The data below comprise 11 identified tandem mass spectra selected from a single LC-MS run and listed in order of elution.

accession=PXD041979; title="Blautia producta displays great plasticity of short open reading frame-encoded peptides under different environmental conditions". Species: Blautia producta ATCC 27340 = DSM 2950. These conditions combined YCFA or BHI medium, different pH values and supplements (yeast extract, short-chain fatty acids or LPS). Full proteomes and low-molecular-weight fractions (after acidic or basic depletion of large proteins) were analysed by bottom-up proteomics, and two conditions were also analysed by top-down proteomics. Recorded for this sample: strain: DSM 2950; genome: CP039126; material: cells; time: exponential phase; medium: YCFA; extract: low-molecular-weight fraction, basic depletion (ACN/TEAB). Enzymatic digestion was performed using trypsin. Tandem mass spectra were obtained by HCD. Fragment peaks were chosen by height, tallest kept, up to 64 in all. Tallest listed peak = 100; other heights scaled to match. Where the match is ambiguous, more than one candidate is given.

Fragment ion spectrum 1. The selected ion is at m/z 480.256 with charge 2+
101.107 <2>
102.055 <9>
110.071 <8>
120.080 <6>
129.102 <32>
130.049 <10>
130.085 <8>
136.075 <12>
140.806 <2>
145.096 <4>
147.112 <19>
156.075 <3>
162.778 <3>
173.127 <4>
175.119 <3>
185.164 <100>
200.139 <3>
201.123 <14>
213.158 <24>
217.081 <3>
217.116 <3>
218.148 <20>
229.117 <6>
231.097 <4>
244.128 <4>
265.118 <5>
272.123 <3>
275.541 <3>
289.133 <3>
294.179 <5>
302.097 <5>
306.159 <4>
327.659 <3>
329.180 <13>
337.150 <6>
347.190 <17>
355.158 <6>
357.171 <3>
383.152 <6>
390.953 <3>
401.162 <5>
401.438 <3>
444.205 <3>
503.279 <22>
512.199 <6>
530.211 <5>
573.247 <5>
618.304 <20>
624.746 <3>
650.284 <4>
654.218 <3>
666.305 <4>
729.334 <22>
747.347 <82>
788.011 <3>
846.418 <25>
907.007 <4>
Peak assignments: 147.112: y1+ +K; 218.148: y2+ +A; 347.190: y3+ +E; 503.279: y5+ +GV; 618.304: y6+ +D; 747.347: y7+ +E; 846.418: y8+ +V; 213.158: b2+ +LV; 129.102: y1-H2O+; 130.085: y1-NH3+; 200.139: y2-H2O+; 201.123: y2-NH3+; 329.180: y3-H2O+; 729.334: y7-H2O+; 185.164: a2+; 229.117: int(VE); 272.123: int(DGV); 302.097: int(EDG); 357.171: int(GVEA); 401.162: int(VEDG); 101.107: imm(K); 102.055: imm(E)
Candidate peptides:
1) LVEDGVEAK - very high, 99%
Theoretical neutral mass: 958.4971 Da; Explained intensity: 74%; Backbone bonds with an ion: 7 of 8

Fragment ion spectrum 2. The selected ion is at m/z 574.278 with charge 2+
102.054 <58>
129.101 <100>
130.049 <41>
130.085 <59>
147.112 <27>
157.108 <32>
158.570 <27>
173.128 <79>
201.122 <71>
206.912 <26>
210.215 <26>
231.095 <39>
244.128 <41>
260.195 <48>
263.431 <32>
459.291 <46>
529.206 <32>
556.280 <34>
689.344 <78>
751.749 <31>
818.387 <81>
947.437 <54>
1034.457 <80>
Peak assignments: 147.112: y1+ +K; 260.195: y2+ +I; 459.291: y4+ +AQ; 689.344: y6+ +N[Deamidated]D; 818.387: y7+ +E; 947.437: y8+ +E; 1034.457: y9+ +S; 201.122: b2+ +LS; 129.101: y1-H2O+; 130.085: y1-NH3+; 173.128: a2+; 102.054: imm(E)
Candidate peptides:
1) LSEEN[Deamidated]DAQIK - high, 90%
2) LSEENDAQ[Deamidated]IK - very low, 5%
The site of the modification is ambiguous.
Theoretical neutral mass: 1146.5404 Da; Explained intensity: 68%; Backbone bonds with an ion: 7 of 9

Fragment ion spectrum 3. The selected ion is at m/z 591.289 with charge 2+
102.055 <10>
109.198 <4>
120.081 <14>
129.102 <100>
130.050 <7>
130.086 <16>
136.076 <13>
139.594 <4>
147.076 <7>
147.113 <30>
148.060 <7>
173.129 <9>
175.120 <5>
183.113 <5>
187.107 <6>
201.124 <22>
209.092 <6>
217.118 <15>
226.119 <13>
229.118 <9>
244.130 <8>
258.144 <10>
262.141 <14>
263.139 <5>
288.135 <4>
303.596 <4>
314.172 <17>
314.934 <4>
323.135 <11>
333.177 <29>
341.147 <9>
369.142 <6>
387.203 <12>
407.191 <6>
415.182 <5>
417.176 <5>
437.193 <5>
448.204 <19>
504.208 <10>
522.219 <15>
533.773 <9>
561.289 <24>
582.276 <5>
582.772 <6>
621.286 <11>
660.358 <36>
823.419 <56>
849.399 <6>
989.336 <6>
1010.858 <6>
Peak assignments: 147.113: y1+ +K; 262.141: y2+ +D; 333.177: y3+ +A; 448.204: y4+ +D; 561.289: y5+ +I; 660.358: y6+ +V; 823.419: y7+ +Y; 533.773: y9++ +DK; 522.219: b4+; 621.286: b5+ +V; 849.399: b7+ +ID; 129.102: y1-H2O+; 130.086: y1-NH3+; 244.130: y2-H2O+; 341.147: b3-H2O+; 504.208: b4-H2O+; 582.772: parent-NH3++; 201.124: int(ID-CO); 229.118: int(ID); 263.139: int(YV); 407.191: int(DKY); 415.182: int(IDAD); 136.076: imm(Y)
Candidate peptides:
1) DDKYVIDADK - very high, 99%
Theoretical neutral mass: 1180.5612 Da; Explained intensity: 69%; Backbone bonds with an ion: 8 of 9

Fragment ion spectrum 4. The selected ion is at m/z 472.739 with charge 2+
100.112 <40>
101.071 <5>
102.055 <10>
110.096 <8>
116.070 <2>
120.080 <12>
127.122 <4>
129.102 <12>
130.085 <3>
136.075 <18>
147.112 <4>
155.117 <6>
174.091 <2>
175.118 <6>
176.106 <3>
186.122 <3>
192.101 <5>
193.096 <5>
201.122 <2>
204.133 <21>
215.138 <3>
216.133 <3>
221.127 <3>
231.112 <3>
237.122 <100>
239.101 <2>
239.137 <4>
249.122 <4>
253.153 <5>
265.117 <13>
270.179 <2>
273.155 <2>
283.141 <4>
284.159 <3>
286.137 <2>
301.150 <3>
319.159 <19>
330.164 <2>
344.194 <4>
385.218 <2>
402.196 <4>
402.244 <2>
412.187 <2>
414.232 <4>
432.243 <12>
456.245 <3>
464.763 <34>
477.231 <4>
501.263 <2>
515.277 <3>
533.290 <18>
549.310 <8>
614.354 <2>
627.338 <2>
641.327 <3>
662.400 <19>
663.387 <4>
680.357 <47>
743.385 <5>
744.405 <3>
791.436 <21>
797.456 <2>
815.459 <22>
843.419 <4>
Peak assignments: 147.112: y1+ +K; 204.133: y2+ +G; 319.159: y3+ +N[Deamidated]; 432.243: y4+ +L; 533.290: y5+ +T; 680.357: y6+ +F; 843.419: y7+ +Y; 265.117: b2+ +TY; 412.187: b3+ +F; 129.102: y1-H2O+; 130.085: y1-NH3+; 186.122: y2-H2O+; 301.150: y3-H2O+; 414.232: y4-H2O+; 515.277: y5-H2O+; 237.122: a2+; 215.138: int(TL); 221.127: int(FT-CO); 231.112: int(FT-H2O); 249.122: int(FT); 286.137: int(LN[Deamidated]G); 330.164: int(TLN[Deamidated]); 477.231: int(FTLN[Deamidated]); 120.080: imm(F); 136.075: imm(Y)
Candidate peptides:
1) TYFTLN[Deamidated]GK - very high, 99%
Theoretical neutral mass: 943.4651 Da; Explained intensity: 55%; Backbone bonds with an ion: 7 of 7

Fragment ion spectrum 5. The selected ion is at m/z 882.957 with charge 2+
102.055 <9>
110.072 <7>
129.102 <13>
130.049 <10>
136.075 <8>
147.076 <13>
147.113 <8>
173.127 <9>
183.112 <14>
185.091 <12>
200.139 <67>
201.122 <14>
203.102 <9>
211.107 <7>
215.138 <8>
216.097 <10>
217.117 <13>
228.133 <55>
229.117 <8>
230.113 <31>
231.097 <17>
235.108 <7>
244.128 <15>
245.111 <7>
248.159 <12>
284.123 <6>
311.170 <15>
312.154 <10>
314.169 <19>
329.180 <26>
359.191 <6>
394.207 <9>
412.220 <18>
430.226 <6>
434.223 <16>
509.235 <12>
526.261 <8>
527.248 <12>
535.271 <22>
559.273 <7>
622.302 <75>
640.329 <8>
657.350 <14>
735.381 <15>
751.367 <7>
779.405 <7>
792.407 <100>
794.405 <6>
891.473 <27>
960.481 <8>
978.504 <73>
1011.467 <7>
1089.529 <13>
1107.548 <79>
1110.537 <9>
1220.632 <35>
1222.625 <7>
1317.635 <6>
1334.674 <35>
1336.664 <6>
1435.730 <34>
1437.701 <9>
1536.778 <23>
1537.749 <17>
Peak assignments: 147.113: y1+ +K; 248.159: y2+ +T; 434.223: y4+ +GE; 535.271: y5+ +T; 622.302: y6+ +S; 735.381: y7+ +I; 792.407: y8+ +G; 891.473: y9+ +V; 978.504: y10+ +S; 1107.548: y11+ +E; 1220.632: y12+ +L; 1334.674: y13+ +N; 1435.730: y14+ +T; 1536.778: y15+ +T; 228.133: b2+ +NL; 329.180: b3+ +T; 430.226: b4+ +T; 657.350: b6+ +NL; 129.102: y1-H2O+; 359.191: y3-H2O+; 1089.529: y11-H2O+; 1317.635: y13-NH3+; 211.107: b2-NH3+; 311.170: b3-H2O+; 312.154: b3-NH3+; 412.220: b4-H2O+; 526.261: b5-H2O+; 527.248: b5-NH3+; 640.329: b6-NH3+; 200.139: a2+; 173.127: int(IS-CO); 183.112: int(IS-H2O); 185.091: int(TT-H2O); 201.122: int(IS); 203.102: int(TT); 215.138: int(LT); 216.097: int(TN); 231.097: int(ET); 244.128: int(SVG); 102.055: imm(E)
Candidate peptides:
1) NLTTNLESVGISTGETK with an M+1 precursor - very high, 99%
Theoretical neutral mass: 1762.8949 Da; Explained intensity: 80%; Backbone bonds with an ion: 14 of 16

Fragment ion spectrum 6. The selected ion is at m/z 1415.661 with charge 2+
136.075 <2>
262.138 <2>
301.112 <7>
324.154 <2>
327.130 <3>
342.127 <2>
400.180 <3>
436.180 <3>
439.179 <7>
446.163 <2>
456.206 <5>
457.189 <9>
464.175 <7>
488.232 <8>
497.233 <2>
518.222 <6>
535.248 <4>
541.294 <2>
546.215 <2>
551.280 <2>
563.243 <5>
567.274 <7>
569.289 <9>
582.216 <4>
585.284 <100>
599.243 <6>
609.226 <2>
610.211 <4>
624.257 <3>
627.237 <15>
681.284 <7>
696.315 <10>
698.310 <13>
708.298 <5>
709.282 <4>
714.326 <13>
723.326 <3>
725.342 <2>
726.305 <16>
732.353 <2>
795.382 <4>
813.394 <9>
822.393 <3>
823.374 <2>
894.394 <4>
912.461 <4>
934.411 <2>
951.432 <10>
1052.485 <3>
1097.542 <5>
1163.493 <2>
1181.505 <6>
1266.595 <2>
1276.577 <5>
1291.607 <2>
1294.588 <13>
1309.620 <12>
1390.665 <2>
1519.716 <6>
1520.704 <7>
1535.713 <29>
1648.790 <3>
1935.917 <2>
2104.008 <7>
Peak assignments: 262.138: y2+ +DK; 488.232: y4+ +PE; 585.284: y5+ +P; 714.326: y6+ +E; 813.394: y7+ +V; 912.461: y8+ +V; 1097.542: y10+ +NA; 1309.620: y12+ +PD; 1535.713: y14+ +PE; 1648.790: y15+ +I; 1935.917: y18+ +GTE; 2104.008: y20+ +PA; 400.180: b4+; 563.243: b5+ +Y; 726.305: b6+ +Y; 894.394: b8+ +PA; 1181.505: b11+ +GTE; 1294.588: b12+ +I; 567.274: y5-H2O+; 696.315: y6-H2O+; 795.382: y7-H2O+; 1291.607: y12-H2O+; 546.215: b5-NH3+; 708.298: b6-H2O+; 709.282: b6-NH3+; 1163.493: b11-H2O+; 1276.577: b12-H2O+; 535.248: a5+; 698.310: a6+; 1266.595: a12+; 301.112: int(N[Deamidated]GQ); 324.154: int(PEP); 327.130: int(YY); 342.127: int(EPD); 439.179: int(PEPD); 456.206: int(PAGTE); 464.175: int(N[Deamidated]GQY); 497.233: int(PDNAV); 569.289: int(PAGTEI); 624.257: int(PEPDNA); 136.075: imm(Y)
Candidate peptides:
1) VN[Deamidated]GQYYPAGTEIPEPDNAVVEPPEDK with an M+1 precursor - high, 85%
2) another sequence or form - very low, 15%
Theoretical neutral mass: 2828.3028 Da; Explained intensity: 77%; Backbone bonds with an ion: 14 of 25

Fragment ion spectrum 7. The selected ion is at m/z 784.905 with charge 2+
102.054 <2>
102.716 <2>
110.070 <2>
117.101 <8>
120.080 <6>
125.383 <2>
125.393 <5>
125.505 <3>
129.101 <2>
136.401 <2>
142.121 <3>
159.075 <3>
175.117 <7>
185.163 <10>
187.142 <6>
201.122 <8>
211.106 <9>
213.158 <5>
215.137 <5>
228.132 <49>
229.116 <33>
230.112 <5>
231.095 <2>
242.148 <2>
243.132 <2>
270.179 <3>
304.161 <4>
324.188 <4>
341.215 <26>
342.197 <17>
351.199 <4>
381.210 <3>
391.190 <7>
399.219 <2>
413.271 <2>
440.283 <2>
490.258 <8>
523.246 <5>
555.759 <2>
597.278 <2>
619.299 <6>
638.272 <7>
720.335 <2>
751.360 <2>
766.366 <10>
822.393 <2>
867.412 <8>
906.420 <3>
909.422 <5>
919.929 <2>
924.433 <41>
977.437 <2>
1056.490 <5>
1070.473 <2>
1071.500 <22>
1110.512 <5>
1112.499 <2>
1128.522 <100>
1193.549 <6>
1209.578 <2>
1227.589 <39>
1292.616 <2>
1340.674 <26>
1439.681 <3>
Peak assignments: 175.117: y1+ +R; 304.161: y2+ +E; 391.190: y3+ +S; 490.258: y4+ +V; 619.299: y5+ +E; 766.366: y6+ +F; 867.412: y7+ +T; 924.433: y8+ +G; 1071.500: y9+ +F; 1128.522: y10+ +G; 1227.589: y11+ +V; 1340.674: y12+ +L; 228.132: b2+ +VQ; 341.215: b3+ +L; 440.283: b4+ +V; 906.420: y8-H2O+; 1110.512: y10-H2O+; 555.759: y10-H2O++; 1209.578: y11-H2O+; 211.106: b2-NH3+; 324.188: b3-NH3+; 159.075: int(GT); 185.163: int(LV-CO); 201.122: int(EV-CO); 213.158: int(LV); 229.116: int(EV); 242.148: int(QL); 270.179: int(LVG); 102.054: imm(E); 120.080: imm(F)
Candidate peptides:
1) VQLVGFGTFEVSER with an M+1 precursor - high, 90%
Theoretical neutral mass: 1566.8042 Da; Explained intensity: 78%; Backbone bonds with an ion: 12 of 13

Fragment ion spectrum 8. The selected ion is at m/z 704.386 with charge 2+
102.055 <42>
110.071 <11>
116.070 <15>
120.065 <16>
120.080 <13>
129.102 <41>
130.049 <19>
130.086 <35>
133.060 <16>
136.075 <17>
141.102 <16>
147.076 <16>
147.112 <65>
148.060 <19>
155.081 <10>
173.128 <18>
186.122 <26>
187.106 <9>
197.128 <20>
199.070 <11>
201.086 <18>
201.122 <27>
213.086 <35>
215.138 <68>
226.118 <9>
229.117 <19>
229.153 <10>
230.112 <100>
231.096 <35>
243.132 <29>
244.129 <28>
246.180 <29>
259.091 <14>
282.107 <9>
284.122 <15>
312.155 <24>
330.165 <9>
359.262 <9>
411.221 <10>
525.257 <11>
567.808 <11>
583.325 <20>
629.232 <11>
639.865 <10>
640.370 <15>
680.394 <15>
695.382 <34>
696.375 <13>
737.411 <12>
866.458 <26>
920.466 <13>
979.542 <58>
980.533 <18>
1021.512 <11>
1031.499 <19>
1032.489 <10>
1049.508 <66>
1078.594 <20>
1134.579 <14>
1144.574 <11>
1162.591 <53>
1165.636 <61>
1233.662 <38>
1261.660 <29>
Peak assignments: 147.112: y1+ +K; 246.180: y2+ +V; 359.262: y3+ +L; 866.458: y7+; 979.542: y8+ +L; 1165.636: y10+ +SV; 583.325: y10++; 639.865: y11++ +L; 243.132: b2+ +EL; 330.165: b3+ +S; 920.466: b8+; 1049.508: b9+ +E; 1162.591: b10+ +L; 1261.660: b11+ +V; 129.102: y1-H2O+; 130.086: y1-NH3+; 229.153: y2-NH3+; 312.155: b3-H2O+; 411.221: b4-H2O+; 1031.499: b9-H2O+; 1032.489: b9-NH3+; 1144.574: b10-H2O+; 102.055: a1+; 215.138: a2+; 1021.512: a9+; 1233.662: a11+; 695.382: parent-H2O++; 173.128: int(LS-CO); 187.106: int(SV); 201.122: int(LS); 640.370: y11++ 13C
Candidate peptides:
1) ELSVLELNELVK + a sodium ion in place of a proton (+21.982 Da) (site open) - high, 90%

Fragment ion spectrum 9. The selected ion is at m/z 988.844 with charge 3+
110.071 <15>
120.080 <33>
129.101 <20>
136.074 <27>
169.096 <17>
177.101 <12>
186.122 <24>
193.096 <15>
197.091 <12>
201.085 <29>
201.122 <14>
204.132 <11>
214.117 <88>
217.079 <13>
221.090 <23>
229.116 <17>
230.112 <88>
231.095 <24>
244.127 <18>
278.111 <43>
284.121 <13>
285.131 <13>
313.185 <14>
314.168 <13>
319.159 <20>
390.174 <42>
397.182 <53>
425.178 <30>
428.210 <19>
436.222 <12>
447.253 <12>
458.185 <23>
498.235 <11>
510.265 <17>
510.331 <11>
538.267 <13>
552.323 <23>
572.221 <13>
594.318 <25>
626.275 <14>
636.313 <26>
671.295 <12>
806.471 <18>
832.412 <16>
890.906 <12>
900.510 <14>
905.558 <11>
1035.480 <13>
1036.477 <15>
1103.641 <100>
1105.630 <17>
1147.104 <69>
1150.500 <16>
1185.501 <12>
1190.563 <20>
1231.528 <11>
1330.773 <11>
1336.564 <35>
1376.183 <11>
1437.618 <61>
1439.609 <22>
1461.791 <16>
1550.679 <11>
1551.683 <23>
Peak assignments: 204.132: y2+ +GK; 319.159: y3+ +N[Deamidated]; 447.253: y4+ +K; 594.318: y5+ +F; 806.471: y7+ +LV; 1103.641: y10+ +PTV; 552.323: y10++; 1330.773: y12+ +NI; 1461.791: y13+ +M; 1147.104: y22++; 214.117: b2+ +VN; 313.185: b3+ +V; 428.210: b4+ +D; 671.295: b6+ +EN; 129.101: y1-H2O+; 197.091: b2-NH3+; 186.122: a2+; 458.185: int(NVDE); 120.080: imm(F); 136.074: imm(Y)
Candidate peptides:
1) VNVDENPGLASSYGVMNIPTVLVFKN[Deamidated]GK with an M+1 precursor - high, 90%
Theoretical neutral mass: 2962.5110 Da; Explained intensity: 38%; Backbone bonds with an ion: 12 of 27

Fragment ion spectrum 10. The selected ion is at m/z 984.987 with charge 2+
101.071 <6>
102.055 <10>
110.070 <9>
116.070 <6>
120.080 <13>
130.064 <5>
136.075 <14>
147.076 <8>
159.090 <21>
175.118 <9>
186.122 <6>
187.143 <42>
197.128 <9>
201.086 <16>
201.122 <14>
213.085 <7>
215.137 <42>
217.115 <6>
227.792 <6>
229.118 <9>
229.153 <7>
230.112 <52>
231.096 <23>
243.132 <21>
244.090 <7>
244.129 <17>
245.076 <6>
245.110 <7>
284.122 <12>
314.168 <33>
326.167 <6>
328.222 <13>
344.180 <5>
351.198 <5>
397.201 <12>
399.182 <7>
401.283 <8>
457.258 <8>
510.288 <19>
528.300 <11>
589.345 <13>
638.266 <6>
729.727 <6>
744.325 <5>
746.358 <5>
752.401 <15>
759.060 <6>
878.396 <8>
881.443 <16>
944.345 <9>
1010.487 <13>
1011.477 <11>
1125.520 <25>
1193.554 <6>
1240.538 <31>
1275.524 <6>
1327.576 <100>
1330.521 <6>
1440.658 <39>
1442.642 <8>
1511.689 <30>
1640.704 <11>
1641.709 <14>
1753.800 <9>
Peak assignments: 175.118: y1+ +R; 401.283: y3+ +IL; 589.345: y5+ +GM; 752.401: y6+ +Y; 881.443: y7+ +E; 1010.487: y8+ +E; 1125.520: y9+ +D; 1240.538: y10+ +D; 1327.576: y11+ +S; 1440.658: y12+ +L; 1511.689: y13+ +A; 1640.704: y14+ +E; 1753.800: y15+ +L; 215.137: b2+ +TI; 328.222: b3+ +L; 457.258: b4+ +E; 528.300: b5+ +A; 197.128: b2-H2O+; 510.288: b5-H2O+; 187.143: a2+; 201.086: int(EA); 201.122: int(LS); 243.132: int(LE); 245.076: int(DE); 314.168: int(LEA); 102.055: imm(E); 136.075: imm(Y); 1641.709: y14+ 13C
Candidate peptides:
1) TILEALSDDEEYGMILR with an M+1 precursor - very high, 99%
Theoretical neutral mass: 1966.9558 Da; Explained intensity: 63%; Backbone bonds with an ion: 13 of 16

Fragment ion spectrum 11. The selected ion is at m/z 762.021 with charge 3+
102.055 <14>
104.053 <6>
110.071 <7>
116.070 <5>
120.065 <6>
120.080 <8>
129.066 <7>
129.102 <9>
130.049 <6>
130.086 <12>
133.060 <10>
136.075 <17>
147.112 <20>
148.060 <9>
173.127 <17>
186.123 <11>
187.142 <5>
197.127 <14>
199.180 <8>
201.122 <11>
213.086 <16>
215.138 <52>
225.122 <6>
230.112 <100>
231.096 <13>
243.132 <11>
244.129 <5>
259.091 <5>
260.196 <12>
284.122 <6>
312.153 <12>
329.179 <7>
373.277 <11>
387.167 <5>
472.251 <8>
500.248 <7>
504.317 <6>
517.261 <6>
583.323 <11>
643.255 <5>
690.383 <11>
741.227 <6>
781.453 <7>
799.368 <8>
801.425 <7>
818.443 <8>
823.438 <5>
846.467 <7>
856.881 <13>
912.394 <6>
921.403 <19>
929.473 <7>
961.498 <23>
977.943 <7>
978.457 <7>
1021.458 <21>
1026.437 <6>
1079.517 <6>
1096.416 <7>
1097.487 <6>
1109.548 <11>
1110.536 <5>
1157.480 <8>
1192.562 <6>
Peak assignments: 147.112: y1+ +K; 260.196: y2+ +L; 373.277: y3+ +L; 187.142: y3++; 690.383: y6+ +GME; 818.443: y7+ +Q; 856.881: y14++; 921.403: y15++ +E; 977.943: y16++ +L; 1021.458: y17++ +S; 243.132: b2+ +EI; 129.102: y1-H2O+; 130.086: y1-NH3+; 929.473: y8-NH3+; 912.394: y15-H2O++; 225.122: b2-H2O+; 312.153: b3-H2O+; 1026.437: b9-H2O+; 1157.480: b10-H2O+; 102.055: a1+; 215.138: a2+; 173.127: int(IS-CO); 201.122: int(IS); 104.053: imm(M); 120.080: imm(F); 136.075: imm(Y)
Candidate peptides:
1) EISLEDSFTMYQQGMELLK + a sodium ion in place of a proton (+21.982 Da) (site open) - high, 90%